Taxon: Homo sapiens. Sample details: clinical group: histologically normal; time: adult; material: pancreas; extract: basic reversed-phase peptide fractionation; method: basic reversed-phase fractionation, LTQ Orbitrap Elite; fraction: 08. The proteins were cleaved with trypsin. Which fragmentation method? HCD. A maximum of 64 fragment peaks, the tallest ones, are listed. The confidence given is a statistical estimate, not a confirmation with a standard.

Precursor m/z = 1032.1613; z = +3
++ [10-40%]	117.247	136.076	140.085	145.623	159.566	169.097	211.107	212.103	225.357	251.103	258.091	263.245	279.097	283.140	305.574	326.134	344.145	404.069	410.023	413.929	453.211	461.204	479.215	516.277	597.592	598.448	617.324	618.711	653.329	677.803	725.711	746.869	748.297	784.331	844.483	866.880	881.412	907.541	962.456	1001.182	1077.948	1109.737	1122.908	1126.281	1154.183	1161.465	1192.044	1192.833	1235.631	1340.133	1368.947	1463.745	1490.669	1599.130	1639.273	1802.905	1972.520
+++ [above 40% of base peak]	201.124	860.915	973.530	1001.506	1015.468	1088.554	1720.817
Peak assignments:
* 136.08 = immonium Y
* 169.10 = int PA
* 201.12 = a2
* 211.11 = b2-H2O
* 212.10 = int NP
* 251.10 = int DY-CO
* 258.09 = int PC(cam)
* 279.10 = int DY
* 283.14 = int NPA
* 326.13 = b3-H2O
* 344.15 = b3
* 516.28 = y6
* 617.32 = y7
* 748.30 = int PC(cam)VEFD
* 844.48 = y9
* 860.92 = y16 2+
* 973.53 = y10
* 1001.51 = y19 2+
* 1088.55 = y11
* 1235.63 = y12
* 1463.75 = y14
* 1720.82 = y16
Top hit: EVDYLETQNPALPC(cam)VEFDEKVTGGPGTK with an M+1 precursor
Probability: 70%
Lower-ranked matches: EVDYLETQN(deam)PALPC(cam)VEFDEKVTGGPGTK 10%; EVDYLETQ(deam)NPALPC(cam)VEFDEKVTGGPGTK 5%
Protein: Olfactomedin-like protein 3 (OLFML3, Q9NRN5); Location: 93-120; Neutral mass: 3093.462 Da (M+1 peak)